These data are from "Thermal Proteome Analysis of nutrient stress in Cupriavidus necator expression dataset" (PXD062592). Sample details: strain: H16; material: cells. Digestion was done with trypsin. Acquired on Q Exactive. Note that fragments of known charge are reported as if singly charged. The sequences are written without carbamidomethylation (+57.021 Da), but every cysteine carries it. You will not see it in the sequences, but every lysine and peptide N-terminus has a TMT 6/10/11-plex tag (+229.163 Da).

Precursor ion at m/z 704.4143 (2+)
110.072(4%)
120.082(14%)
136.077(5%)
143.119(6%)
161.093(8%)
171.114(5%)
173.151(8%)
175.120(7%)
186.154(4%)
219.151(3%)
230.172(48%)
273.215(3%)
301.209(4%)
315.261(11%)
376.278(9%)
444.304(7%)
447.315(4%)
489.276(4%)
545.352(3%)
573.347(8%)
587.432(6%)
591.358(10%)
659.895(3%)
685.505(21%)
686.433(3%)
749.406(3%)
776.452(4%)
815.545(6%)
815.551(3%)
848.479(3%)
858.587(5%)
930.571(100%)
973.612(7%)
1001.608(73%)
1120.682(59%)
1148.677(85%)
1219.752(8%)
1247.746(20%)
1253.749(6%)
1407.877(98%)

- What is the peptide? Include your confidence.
  KVEDAFVAA
Match confidence: almost certain

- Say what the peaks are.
  y2 +AA: 161.093
b1 +K: 587.432
b3 +VE: 815.545
b4 +D: 930.571
b5 +A: 1001.608
b6 +F: 1148.677
b7 +V: 1247.746
b8++ +A: 659.895
a5: 973.612
a6: 1120.682
a7: 1219.752
int VA-CO: 143.119
int VA: 171.114
Imm-F: 120.082
intact tag: 230.172

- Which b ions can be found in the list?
  b1, b3, b4, b5, b6, b7 and b8.